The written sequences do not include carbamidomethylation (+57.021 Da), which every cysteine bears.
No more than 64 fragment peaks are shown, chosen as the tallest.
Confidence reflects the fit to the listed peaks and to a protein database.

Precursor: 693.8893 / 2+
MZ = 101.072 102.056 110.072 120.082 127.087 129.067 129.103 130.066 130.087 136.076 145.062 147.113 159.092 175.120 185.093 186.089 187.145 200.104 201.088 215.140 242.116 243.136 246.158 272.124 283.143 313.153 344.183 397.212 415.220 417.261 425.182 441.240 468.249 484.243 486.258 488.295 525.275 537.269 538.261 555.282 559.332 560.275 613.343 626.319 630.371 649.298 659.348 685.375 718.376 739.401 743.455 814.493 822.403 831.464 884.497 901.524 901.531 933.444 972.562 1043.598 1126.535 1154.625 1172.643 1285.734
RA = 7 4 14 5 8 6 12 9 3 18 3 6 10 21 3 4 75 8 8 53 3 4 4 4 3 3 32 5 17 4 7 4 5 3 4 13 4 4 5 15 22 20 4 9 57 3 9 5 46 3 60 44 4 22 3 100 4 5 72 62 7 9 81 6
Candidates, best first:
#1 TLEAASALAAANKR, probability 99%
PTMs: none | Elemental formula: C58H103N19O20 | Monoisotopic mass: 1385.7627 Da | Precursor mass error: +1.0 ppm | Matched intensity: 75% | Bonds covered: 12 of 13 | Protein match: Glycine--tRNA ligase beta subunit (glyS, A0AB37VI91) | Protein positions: 572-585 | Taxon: Enterobacter cloacae | Neutral mass: 1385.764 Da | Residues the ladder does not order: N12-K13
Ion assignments: {"175.12": "y(1)", "417.26": "y(3)", "488.30": "y(4)", "559.33": "y(5)", "630.37": "y(6)", "743.46": "y(7)", "814.49": "y(8)", "901.52": "y(9)", "972.56": "y(10)", "1043.60": "y(11)", "1172.64": "y(12)", "1285.73": "y(13)", "215.14": "b(2)", "344.18": "b(3)", "415.22": "b(4)", "486.26": "b(5)", "613.34": "y(6)-NH3", "884.50": "y(9)-NH3", "1154.63": "y(12)-H2O", "397.21": "b(4)-H2O", "468.25": "b(5)-H2O", "555.28": "b(6)-H2O", "626.32": "b(7)-H2O", "739.40": "b(8)-H2O", "187.15": "a(2)", "685.38": "precursor-NH3^2", "186.09": "int AN", "201.09": "int EA", "243.14": "int LE", "272.12": "int EAA", "102.06": "imm(E)"}

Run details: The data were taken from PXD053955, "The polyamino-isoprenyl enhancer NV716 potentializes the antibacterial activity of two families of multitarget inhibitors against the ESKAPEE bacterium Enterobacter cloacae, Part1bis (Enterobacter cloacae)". The sample is from Enterobacter cloacae. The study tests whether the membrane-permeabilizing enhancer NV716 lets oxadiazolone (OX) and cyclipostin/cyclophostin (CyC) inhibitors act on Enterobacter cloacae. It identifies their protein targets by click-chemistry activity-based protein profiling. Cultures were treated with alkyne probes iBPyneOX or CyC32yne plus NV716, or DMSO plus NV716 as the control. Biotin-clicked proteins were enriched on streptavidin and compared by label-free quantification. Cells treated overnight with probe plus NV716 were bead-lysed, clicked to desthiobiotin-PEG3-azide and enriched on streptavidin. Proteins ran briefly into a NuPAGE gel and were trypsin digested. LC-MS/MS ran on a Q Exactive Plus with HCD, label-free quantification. Conditions of this sample: strain: ATCC 23355; material: cell lysate; extract: streptavidin enrichment of click-labelled proteins. Digest: trypsin. Mass spectrometer used: Q Exactive Plus. Fragment m/z values are singly charged equivalents where a charge could be assigned, and as recorded otherwise.